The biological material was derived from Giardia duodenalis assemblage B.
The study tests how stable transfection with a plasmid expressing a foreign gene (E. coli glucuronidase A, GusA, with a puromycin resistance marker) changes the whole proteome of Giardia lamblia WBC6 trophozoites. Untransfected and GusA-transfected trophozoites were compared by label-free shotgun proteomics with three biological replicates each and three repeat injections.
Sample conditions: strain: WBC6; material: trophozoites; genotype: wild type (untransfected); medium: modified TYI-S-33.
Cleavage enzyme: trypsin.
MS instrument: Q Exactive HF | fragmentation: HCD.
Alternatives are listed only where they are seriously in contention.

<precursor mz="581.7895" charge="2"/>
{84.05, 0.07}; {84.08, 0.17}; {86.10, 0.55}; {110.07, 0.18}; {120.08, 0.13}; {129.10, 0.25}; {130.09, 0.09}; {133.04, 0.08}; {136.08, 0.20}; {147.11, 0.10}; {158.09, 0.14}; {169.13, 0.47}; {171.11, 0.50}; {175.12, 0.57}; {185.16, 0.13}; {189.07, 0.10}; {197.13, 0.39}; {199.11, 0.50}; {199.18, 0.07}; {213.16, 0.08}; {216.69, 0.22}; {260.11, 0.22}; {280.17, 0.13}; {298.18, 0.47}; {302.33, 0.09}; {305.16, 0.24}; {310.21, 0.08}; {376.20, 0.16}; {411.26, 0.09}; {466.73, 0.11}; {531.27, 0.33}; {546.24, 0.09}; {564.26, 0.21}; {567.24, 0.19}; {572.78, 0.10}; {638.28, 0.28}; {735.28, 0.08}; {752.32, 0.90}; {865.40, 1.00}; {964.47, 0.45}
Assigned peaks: {"175.12": "y1", "567.24": "y4", "638.28": "y5", "752.32": "y6", "865.40": "y7", "964.47": "y8", "531.27": "y9^2", "199.11": "b2", "298.18": "b3", "411.26": "b4", "158.09": "y1-NH3", "735.28": "y6-NH3", "280.17": "b3-H2O", "171.11": "a2", "572.78": "precursor-H2O^2", "169.13": "int. PV-CO", "185.16": "int. VL-CO", "197.13": "int. PV", "213.16": "int. VL", "310.21": "int. PVL", "86.10": "imm L/I", "133.04": "imm C(cam)"}
ID: TPVLNAC[Carbamidomethyl]MTR
Conf.: 99%
Calculated mass: 1161.5634 Da
Share of listed intensity explained: 74%
Bond coverage: 7 of 9
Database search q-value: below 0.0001
Observed mass: 1161.564 Da